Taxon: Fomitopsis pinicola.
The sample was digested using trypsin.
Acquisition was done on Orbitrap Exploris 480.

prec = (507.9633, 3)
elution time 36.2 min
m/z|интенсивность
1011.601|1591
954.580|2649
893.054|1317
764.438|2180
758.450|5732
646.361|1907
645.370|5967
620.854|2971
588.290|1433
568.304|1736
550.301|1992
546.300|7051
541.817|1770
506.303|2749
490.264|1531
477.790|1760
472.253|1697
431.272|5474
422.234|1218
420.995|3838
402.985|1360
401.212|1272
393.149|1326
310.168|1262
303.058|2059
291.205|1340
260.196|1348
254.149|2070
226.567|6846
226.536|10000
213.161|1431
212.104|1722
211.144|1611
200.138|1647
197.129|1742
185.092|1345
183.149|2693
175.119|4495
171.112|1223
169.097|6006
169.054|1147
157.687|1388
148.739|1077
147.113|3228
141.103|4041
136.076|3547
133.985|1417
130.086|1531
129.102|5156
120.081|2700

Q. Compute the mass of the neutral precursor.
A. 1520.868 Da, calculated as (m/z − 1.00728) × 3.

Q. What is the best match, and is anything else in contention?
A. APIGTAGPVLVDGAKR
Confidence in the match: high

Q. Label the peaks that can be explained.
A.
y1 175.119
y4 431.272
y5 546.300
y6 645.370
y7 758.450
y9 954.580
y9++ 477.790
y10 1011.601
y10++ 506.303
y11++ 541.817
y13++ 620.854
b2 169.097
b7 568.304
b9 764.438
b5-H2O 422.234
b7-H2O 550.301
a2 141.103
int. IG 171.112
int. PI-CO 183.149
int. PV 197.129
int. AK 200.138
int. PI 211.144
int. VL 213.161
int. GPV 254.149

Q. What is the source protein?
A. Alpha-L-rhamnosidase six-hairpin glycosidase domain-containing protein (FOMPIDRAFT_145400, S8DQD7, Fomitopsis schrenkii), residues 235 to 250.

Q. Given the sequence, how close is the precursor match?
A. The m/z should be 507.9631 in theory, so the error is +0.4 ppm.

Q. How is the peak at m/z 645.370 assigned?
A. m/z 645.370 is assigned as y6, that is, the last 6 residues (VDGAKR), charge 1+.

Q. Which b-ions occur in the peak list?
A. b2, b7 and b9.